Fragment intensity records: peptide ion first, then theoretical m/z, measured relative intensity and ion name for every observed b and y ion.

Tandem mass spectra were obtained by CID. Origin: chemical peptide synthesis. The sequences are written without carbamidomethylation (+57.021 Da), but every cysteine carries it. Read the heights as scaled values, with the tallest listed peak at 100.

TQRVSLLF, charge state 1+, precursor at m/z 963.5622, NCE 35
386.215	14	b(3)+
485.283	7	b(4)+
572.315	6	b(5)+
578.355	2	y(5)+
685.399	23	b(6)+
734.456	16	y(6)+
798.483	100	b(7)+
862.515	7	y(7)+

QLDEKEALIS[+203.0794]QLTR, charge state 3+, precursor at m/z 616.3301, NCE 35
276.167	3	y(2)+
389.251	2	y(3)+
460.756	1	y(6)++
464.243	2	b(8)++
517.309	1	y(4)+
520.785	5	b(9)++
803.420	4	y(12)++
807.421	4	y(5)+
814.394	100	b(7)+
927.478	2	b(8)+
1040.562	2	b(9)+

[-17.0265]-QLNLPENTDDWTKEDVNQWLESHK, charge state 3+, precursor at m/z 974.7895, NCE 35
339.166	11	b(3)+
452.250	3	b(4)+
500.246	1	y(4)+
613.330	1	y(5)+
799.410	2	y(6)+
807.400	2	y(13)++
900.439	5	y(14)++
957.953	2	y(15)++
1015.466	3	y(16)++
1041.511	2	y(8)+
1062.479	2	b(18)++
1065.990	4	y(17)++
1123.490	7	b(10)+
1140.580	1	y(9)+
1155.519	2	b(19)++
1187.533	4	y(19)++
1236.059	100	y(20)++

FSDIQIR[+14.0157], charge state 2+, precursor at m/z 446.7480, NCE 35
189.135	7	y(1)+
235.108	34	b(2)+
302.219	14	y(2)+
329.698	2	y(5)++
350.135	21	b(3)+
373.214	2	y(6)++
430.277	53	y(3)+
463.219	11	b(4)+
543.361	22	y(4)+
591.277	5	b(5)+
658.388	100	y(5)+
704.361	4	b(6)+
745.420	22	y(6)+

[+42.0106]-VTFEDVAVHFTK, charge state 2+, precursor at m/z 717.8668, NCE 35
243.134	5	b(2)+
248.160	5	y(2)+
390.202	7	b(3)+
395.229	17	y(3)+
458.748	2	y(8)++
519.245	9	b(4)+
520.756	1	b(9)++
523.269	3	y(9)++
532.288	57	y(4)+
594.290	1	b(10)++
596.803	34	y(10)++
631.356	30	y(5)+
634.272	16	b(5)+
644.814	6	b(11)++
647.327	100	y(11)++
702.393	56	y(6)+
733.340	25	b(6)+
801.462	27	y(7)+
804.377	30	b(7)+
903.446	6	b(8)+
916.489	44	y(8)+
1040.505	17	b(9)+
1045.531	37	y(9)+
1187.573	13	b(10)+
1192.600	10	y(10)+
1288.621	9	b(11)+
1293.647	4	y(11)+

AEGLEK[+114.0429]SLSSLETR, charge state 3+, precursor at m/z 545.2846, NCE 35
175.119	2	y(1)+
201.087	18	b(2)+
258.108	7	b(3)+
259.650	2	y(4)++
276.167	16	y(2)+
303.166	3	y(5)++
346.682	15	y(6)++
371.193	14	b(4)+
371.690	5	b(6)++
403.224	4	y(7)++
405.209	55	y(3)+
415.206	3	b(7)++
446.740	4	y(8)++
471.748	30	b(8)++
500.235	20	b(5)+
515.264	24	b(9)++
518.293	35	y(4)+
558.780	9	b(10)++
567.809	16	y(9)++
605.325	40	y(5)+
615.322	24	b(11)++
632.331	24	y(10)++
679.844	12	b(12)++
688.873	6	y(11)++
692.357	95	y(6)+
717.383	100	y(12)++
730.367	6	b(13)++
742.373	12	b(6)+
781.905	5	y(13)++
805.441	4	y(7)+
829.405	9	b(7)+
892.473	2	y(8)+
942.489	11	b(8)+
1029.521	3	b(9)+
1116.553	1	b(10)+

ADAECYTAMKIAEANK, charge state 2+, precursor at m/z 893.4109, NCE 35
261.156	1	y(2)+
332.193	8	y(3)+
387.151	4	b(4)+
461.235	6	y(4)+
532.273	15	y(5)+
547.182	3	b(5)+
627.778	3	b(11)++
645.357	15	y(6)+
700.339	25	y(12)++
710.245	3	b(6)+
727.818	1	b(13)++
763.337	1	b(14)++
764.860	12	y(13)++
773.452	17	y(7)+
800.379	100	y(14)++
811.293	5	b(7)+
820.358	4	b(15)++
857.892	4	y(15)++
882.330	4	b(8)+
904.492	14	y(8)+
975.529	20	y(9)+
1013.370	8	b(9)+
1076.577	30	y(10)+
1141.465	3	b(10)+
1239.640	16	y(11)+
1254.549	17	b(11)+
1325.586	9	b(12)+
1399.671	9	y(12)+
1454.629	12	b(13)+
1525.666	4	b(14)+
1639.709	4	b(15)+

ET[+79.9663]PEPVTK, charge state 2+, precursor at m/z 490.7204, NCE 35
147.113	9	y(1)+
248.160	27	y(2)+
287.166	11	y(5)++
311.064	10	b(2)+
335.692	59	y(6)++
347.229	5	y(3)+
408.117	3	b(3)+
426.199	12	y(7)++
444.282	100	y(4)+
537.159	3	b(4)+
573.324	4	y(5)+
634.212	3	b(5)+
670.377	30	y(6)+
733.280	1	b(6)+
834.328	4	b(7)+
851.391	3	y(7)+

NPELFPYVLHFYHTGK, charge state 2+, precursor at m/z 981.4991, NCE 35
305.182	2	y(3)+
341.146	6	b(3)+
442.241	4	y(4)+
454.230	12	b(4)+
601.298	12	b(5)+
605.304	3	y(5)+
681.354	7	y(11)++
698.351	2	b(6)+
752.373	7	y(6)+
754.888	8	y(12)++
811.430	12	y(13)++
829.412	3	b(13)++
861.414	2	b(7)+
875.951	11	y(14)++
879.936	6	b(14)++
889.432	16	y(7)+
908.446	4	b(15)++
924.478	16	y(15)++
960.483	6	b(8)+
1002.516	13	y(8)+
1073.567	4	b(9)+
1101.584	4	y(9)+
1210.625	5	b(10)+
1264.647	4	y(10)+
1357.694	6	b(11)+
1361.700	100	y(11)+
1508.769	34	y(12)+
1520.757	7	b(12)+
1621.853	7	y(13)+
1657.816	3	b(13)+

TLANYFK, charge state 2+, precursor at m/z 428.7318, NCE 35
215.139	28	b(2)+
286.176	1	b(3)+
294.181	1	y(2)+
378.208	2	y(6)++
571.287	4	y(4)+
642.325	100	y(5)+
755.409	2	y(6)+

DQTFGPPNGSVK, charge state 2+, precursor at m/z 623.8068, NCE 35
244.093	22	b(2)+
246.181	4	y(2)+
301.169	4	y(6)++
333.213	2	y(3)+
345.140	17	b(3)+
349.695	3	y(7)++
378.206	7	y(8)++
390.235	6	y(4)+
451.740	7	y(9)++
492.209	18	b(4)+
502.264	15	y(10)++
504.278	6	y(5)+
549.230	25	b(5)+
566.293	49	y(11)++
601.330	62	y(6)+
646.283	4	b(6)+
698.383	59	y(7)+
743.336	13	b(7)+
755.405	100	y(8)+
857.379	6	b(8)+
902.473	37	y(9)+
914.400	3	b(9)+
1001.432	10	b(10)+
1003.521	31	y(10)+
1100.501	12	b(11)+

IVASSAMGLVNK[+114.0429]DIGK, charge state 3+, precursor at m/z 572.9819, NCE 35
213.160	6	b(2)+
529.298	1	b(6)+
594.824	1	y(10)++
673.858	2	y(12)++
674.383	1	y(5)+
717.360	8	b(8)+
752.893	100	y(14)++
788.426	2	y(6)+
802.427	4	y(15)++

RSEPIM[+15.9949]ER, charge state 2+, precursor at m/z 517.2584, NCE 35
175.119	42	y(1)+
244.140	35	b(2)+
292.164	4	b(5)++
304.162	27	y(2)+
331.171	23	y(5)++
373.183	100	b(3)+
395.692	8	y(6)++
430.203	8	b(7)++
439.208	58	y(7)++
451.197	19	y(3)+
470.236	35	b(4)+
564.281	8	y(4)+
583.320	42	b(5)+
661.334	81	y(5)+
730.355	35	b(6)+
859.398	69	b(7)+
877.408	31	y(7)+

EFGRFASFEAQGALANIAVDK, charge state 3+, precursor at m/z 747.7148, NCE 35
262.140	11	y(2)+
277.118	3	b(2)+
334.140	2	b(3)+
361.208	25	y(3)+
422.250	3	y(8)++
432.245	21	y(4)+
457.769	2	y(9)++
486.280	4	y(10)++
490.241	3	b(4)+
536.248	9	b(9)++
545.329	10	y(5)+
550.309	12	y(11)++
571.767	18	b(10)++
585.828	10	y(12)++
635.796	46	b(11)++
637.309	18	b(5)+
650.349	9	y(13)++
659.372	60	y(6)+
664.307	17	b(12)++
699.826	82	b(13)++
708.346	16	b(6)+
723.883	18	y(14)++
730.409	100	y(7)+
756.367	14	b(14)++
767.399	6	y(15)++
791.886	48	b(15)++
795.378	9	b(7)+
802.918	5	y(16)++
843.493	69	y(8)+
848.908	20	b(16)++
876.452	10	y(17)++
905.450	53	b(17)++
914.531	27	y(9)+
940.968	78	b(18)++
942.447	32	b(8)+
954.502	23	y(18)++
971.552	66	y(10)+
983.013	15	y(19)++
990.502	58	b(19)++
1048.016	24	b(20)++
1056.547	68	y(20)++
1071.489	19	b(9)+
1099.611	10	y(11)+
1142.526	8	b(10)+
1170.648	4	y(12)+
1270.585	2	b(11)+
1299.690	1	y(13)+
1398.644	1	b(13)+